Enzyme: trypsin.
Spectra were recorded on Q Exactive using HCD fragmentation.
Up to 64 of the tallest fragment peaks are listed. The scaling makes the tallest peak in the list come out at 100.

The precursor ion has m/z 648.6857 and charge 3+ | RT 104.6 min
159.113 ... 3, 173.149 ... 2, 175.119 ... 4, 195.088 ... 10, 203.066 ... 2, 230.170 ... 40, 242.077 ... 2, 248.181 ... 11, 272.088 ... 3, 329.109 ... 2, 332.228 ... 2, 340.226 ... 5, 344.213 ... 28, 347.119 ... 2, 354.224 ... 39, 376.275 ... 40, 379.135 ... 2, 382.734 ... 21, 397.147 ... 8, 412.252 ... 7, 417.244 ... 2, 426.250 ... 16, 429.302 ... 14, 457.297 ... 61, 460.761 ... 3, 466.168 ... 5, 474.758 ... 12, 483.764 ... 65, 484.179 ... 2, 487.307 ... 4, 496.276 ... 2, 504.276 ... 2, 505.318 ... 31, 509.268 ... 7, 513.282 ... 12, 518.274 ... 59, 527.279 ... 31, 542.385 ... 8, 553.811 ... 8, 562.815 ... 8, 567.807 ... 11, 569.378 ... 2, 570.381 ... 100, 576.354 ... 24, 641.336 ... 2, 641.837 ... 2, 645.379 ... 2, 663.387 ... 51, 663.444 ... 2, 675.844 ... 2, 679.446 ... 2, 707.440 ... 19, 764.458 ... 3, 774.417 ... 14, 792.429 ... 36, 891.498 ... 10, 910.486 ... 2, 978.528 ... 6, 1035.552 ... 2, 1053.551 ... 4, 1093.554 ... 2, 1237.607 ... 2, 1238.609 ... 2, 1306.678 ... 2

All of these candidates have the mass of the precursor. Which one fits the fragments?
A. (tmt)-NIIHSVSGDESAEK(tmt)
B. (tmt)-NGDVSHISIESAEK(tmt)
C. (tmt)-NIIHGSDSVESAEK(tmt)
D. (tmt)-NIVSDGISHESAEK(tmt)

C; (tmt)-NIIHGSDSVESAEK(tmt). Looking at matched b and y ions, we get 12 for A, 7 for B, 21 for C and 8 for D.

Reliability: 99%
Explained peaks: 195.088 -> internal HG, 203.066 -> internal SD, 230.170 -> intact tag, 344.213 -> b1, 347.119 -> internal GSDS, 354.224 -> b4^2+, 376.275 -> y1, 382.734 -> b5^2+, 397.147 -> internal HGSD, 417.244 -> b6-18^2+, 426.250 -> b6^2+, 429.302 -> a2, 457.297 -> b2, 474.758 -> b7-18^2+, 483.764 -> b7^2+, 487.307 -> y2-18, 505.318 -> y2, 518.274 -> b8-18^2+, 527.279 -> b8^2+, 542.385 -> a3, 567.807 -> b9-18^2+, 570.381 -> b3, 576.354 -> y3, 641.336 -> b10^2+, 641.837 -> b10^2+ M+1, 645.379 -> y4-18, 663.387 -> y4, 675.844 -> b11-18^2+, 679.446 -> a4, 707.440 -> b4, 764.458 -> b5, 774.417 -> y5-18, 792.429 -> y5, 891.498 -> y6, 978.528 -> y7, 1053.551 -> b8, 1093.554 -> y8, 1237.607 -> y10, 1238.609 -> y10 M+1